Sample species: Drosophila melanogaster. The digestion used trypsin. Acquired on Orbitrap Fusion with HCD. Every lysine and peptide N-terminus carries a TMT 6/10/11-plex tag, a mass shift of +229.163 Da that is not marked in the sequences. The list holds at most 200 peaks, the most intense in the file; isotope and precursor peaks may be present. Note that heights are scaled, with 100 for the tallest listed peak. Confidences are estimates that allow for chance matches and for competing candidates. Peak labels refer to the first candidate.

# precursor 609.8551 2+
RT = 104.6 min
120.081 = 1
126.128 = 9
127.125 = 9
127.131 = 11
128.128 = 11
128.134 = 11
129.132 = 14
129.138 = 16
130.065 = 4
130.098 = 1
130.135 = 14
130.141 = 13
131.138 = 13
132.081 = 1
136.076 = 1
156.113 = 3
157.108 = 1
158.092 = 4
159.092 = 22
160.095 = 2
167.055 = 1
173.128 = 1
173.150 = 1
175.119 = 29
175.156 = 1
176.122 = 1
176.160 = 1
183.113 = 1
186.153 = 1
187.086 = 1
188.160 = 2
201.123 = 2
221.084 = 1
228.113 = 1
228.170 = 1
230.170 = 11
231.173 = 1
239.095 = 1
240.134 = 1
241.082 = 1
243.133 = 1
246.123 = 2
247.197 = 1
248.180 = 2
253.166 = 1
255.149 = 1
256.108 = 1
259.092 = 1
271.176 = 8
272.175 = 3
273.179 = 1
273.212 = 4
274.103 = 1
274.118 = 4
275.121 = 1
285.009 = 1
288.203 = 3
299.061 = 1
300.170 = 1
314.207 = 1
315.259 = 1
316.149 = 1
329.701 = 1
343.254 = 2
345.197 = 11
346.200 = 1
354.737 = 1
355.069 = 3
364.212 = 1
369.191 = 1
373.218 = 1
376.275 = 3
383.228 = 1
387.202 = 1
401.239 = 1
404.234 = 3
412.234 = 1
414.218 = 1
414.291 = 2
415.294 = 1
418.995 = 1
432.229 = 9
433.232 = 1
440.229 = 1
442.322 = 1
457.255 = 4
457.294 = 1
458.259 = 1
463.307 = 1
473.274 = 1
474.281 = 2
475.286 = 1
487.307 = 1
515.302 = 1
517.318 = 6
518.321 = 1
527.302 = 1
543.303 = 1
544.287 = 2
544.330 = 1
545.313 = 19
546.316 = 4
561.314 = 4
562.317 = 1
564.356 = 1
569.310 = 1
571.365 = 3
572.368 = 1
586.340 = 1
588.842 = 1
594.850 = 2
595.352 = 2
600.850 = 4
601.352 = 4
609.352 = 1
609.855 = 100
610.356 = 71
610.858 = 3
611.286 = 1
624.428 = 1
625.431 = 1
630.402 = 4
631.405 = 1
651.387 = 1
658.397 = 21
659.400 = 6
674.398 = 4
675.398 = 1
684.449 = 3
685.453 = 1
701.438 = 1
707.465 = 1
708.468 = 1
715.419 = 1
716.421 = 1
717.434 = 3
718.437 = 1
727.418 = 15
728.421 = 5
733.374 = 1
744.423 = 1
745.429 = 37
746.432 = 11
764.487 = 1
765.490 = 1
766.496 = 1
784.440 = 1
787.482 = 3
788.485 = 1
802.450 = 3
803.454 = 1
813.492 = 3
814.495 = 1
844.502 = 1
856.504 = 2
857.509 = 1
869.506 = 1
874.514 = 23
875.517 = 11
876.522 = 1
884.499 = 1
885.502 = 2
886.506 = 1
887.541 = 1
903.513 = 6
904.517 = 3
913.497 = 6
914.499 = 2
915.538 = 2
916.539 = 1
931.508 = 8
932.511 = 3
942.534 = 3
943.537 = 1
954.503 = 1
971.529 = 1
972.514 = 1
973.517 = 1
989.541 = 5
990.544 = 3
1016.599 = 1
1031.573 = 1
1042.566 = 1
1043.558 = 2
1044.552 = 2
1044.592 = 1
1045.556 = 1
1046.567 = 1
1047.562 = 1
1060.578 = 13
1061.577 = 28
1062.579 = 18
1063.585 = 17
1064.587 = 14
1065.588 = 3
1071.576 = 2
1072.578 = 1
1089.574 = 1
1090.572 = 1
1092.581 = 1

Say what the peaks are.
175.119,y1+ +R
288.203,y2+ +I
474.281,y3+ +W
561.314,y4+ +S
674.398,y5+ +L
787.482,y6+ +L
874.514,y7+ +S
345.197,b1+ +D
432.229,b2+ +S
545.313,b3+ +L
658.397,b4+ +L
745.429,b5+ +S
931.508,b6+ +W
1044.592,b7+ +I
157.108,y1-H2O+
158.092,y1-NH3+
271.176,y2-NH3+
457.255,y3-NH3+
543.303,y4-H2O+
544.287,y4-NH3+
856.504,y7-H2O+
414.218,b2-H2O+
527.302,b3-H2O+
727.418,b5-H2O+
913.497,b6-H2O+
404.234,a2+
517.318,a3+
630.402,a4+
717.434,a5+
903.513,a6+
1016.599,a7+
600.850,parent-H2O++
609.855,parent++
173.128,SL-CO internal
183.113,SL-H2O internal
201.123,SL internal
246.123,SW-CO internal
256.108,SW-H2O internal
272.175,WI-CO internal
274.118,SW internal
300.170,WI internal
314.207,SLL internal
369.191,LSW-H2O internal
387.202,LSW internal
401.239,SLLS internal
159.092,immonium W
230.170,tag ion
126.128,tag reporter
127.125,tag reporter
127.131,tag reporter
128.128,tag reporter
128.134,tag reporter
129.132,tag reporter
129.138,tag reporter
130.135,tag reporter
130.141,tag reporter
131.138,tag reporter
160.095,immonium W 13C
176.122,y1+ 13C
231.173,tag ion 13C
273.179,WI-CO internal 13C
275.121,SW internal 13C
346.200,b1+ 13C
433.232,b2+ 13C
458.259,y3-NH3+ 13C
475.286,y3+ 13C
518.321,a3+ 13C
546.316,b3+ 13C
562.317,y4+ 13C
601.352,parent-H2O++ 13C
610.356,parent++ 13C
610.858,parent++ 13C2
631.405,a4+ 13C
659.400,b4+ 13C
675.398,y5+ 13C
718.437,a5+ 13C
728.421,b5-H2O+ 13C
746.432,b5+ 13C
788.485,y6+ 13C
857.509,y7-H2O+ 13C
875.517,y7+ 13C
876.522,y7+ 13C2
904.517,a6+ 13C
914.499,b6-H2O+ 13C
932.511,b6+ 13C

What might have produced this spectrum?
DSLLSWIR (secure, 99%)

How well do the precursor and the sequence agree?
The error is -1.2 ppm, given a calculated m/z of 609.8558.